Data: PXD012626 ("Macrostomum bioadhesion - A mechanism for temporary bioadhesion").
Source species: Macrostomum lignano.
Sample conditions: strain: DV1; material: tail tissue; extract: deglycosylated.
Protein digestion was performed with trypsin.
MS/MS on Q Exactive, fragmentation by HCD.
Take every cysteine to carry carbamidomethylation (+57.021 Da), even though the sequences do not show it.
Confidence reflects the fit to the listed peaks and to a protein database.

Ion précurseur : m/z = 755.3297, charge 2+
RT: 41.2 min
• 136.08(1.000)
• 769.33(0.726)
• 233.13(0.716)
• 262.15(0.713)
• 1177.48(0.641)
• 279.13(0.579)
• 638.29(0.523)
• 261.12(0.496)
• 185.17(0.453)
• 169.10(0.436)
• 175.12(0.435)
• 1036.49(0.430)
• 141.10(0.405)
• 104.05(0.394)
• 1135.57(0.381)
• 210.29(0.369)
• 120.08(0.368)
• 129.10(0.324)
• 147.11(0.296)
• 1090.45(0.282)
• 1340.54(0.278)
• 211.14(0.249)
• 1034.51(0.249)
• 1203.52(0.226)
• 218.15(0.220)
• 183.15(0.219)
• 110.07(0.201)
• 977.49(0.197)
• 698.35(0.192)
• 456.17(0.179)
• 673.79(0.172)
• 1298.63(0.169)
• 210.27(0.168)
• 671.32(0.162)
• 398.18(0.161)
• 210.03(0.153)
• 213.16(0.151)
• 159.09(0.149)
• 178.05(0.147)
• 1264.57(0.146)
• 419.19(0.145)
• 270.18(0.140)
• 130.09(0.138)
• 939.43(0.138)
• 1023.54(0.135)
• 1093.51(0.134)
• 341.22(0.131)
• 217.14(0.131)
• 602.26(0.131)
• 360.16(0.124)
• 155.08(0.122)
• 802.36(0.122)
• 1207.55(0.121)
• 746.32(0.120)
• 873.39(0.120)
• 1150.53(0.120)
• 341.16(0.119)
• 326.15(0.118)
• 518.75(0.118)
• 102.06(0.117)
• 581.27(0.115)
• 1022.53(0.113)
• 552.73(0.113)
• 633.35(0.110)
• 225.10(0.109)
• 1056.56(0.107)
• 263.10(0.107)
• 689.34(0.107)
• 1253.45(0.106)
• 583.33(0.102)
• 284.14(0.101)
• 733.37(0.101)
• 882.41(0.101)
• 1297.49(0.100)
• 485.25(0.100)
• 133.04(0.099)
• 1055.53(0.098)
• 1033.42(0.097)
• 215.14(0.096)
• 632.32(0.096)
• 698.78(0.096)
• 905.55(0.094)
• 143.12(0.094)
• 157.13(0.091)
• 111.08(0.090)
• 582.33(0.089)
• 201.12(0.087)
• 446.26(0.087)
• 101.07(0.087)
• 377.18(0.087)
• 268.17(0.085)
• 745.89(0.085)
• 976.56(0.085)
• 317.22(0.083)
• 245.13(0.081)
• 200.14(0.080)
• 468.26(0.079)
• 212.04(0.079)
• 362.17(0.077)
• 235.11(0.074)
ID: GGMGGGGPGIMGGFDSR
Confidence: 0.90
Calculated mass: 1508.6500 Da
Precursor error: -3.4 ppm
Backbone bonds with an ion: 13 of 16
Order not fixed by the main ion series: G1-M3, G13-F14
Peak annotations: 104.05 = immonium M; 120.08 = immonium F; 175.12 = y1; 262.15 = y2; 268.17 = int. PGI; 377.18 = y3; 456.17 = b7-H2O; 518.75 = y10 2+; 581.27 = y5; 638.29 = y6; 769.33 = y7; 882.41 = y8; 939.43 = y9; 1036.49 = y10; 1093.51 = y11; 1150.53 = y12; 1207.55 = y13; 1264.57 = y14
Looks chimeric with: IPYTGPFTADEVAK (2+, m/z 754.89): 147.11 = y1; 211.14 = b2; 218.15 = y2; 317.22 = y3; 446.26 = y4; 632.32 = y6; 733.37 = y7; 977.49 = y9; 1034.51 = y10; 1135.57 = y11; 1298.63 = y12